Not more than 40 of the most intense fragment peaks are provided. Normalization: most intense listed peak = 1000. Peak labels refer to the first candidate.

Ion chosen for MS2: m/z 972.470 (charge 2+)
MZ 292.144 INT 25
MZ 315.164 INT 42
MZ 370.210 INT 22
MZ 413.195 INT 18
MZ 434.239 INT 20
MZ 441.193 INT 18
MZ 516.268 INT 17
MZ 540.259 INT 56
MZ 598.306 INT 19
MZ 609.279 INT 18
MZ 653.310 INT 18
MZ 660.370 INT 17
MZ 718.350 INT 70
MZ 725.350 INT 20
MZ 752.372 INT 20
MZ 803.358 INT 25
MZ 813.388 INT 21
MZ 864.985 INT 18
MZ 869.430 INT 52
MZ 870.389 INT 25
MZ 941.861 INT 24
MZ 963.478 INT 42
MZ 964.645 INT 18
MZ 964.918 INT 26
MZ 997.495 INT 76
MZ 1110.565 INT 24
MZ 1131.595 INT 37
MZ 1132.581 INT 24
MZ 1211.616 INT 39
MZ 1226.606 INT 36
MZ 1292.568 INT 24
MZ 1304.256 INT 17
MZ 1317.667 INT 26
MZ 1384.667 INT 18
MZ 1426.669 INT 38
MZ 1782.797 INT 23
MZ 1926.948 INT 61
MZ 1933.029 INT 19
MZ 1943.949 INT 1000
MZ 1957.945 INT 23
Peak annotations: b3-H2O (292.144), a4 (413.195), b4 (441.193), b5 (540.259), b6-H2O (609.279), y6 (718.350), y14^2 (752.372), b16-NH3^2 (803.358), b8 (870.389), parent-H2O^2 (963.478), y11 (1131.595), b12 (1226.606), y12 (1317.667), parent (1943.949)
Assignment: HTAMVSWGGVSIPN(deam)SPFR (65%); anything else (35%)
Observed mass: 1942.925 Da

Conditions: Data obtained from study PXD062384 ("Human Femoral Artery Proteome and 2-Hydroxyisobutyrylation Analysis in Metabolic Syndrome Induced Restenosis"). Material from Homo sapiens was analysed. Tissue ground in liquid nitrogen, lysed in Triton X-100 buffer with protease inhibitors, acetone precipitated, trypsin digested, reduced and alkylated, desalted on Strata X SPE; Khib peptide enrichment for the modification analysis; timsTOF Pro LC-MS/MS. Protein cleavage by trypsin. The spectra were recorded on timsTOF Pro. Charge deconvolution was applied to those fragments whose charge was readable.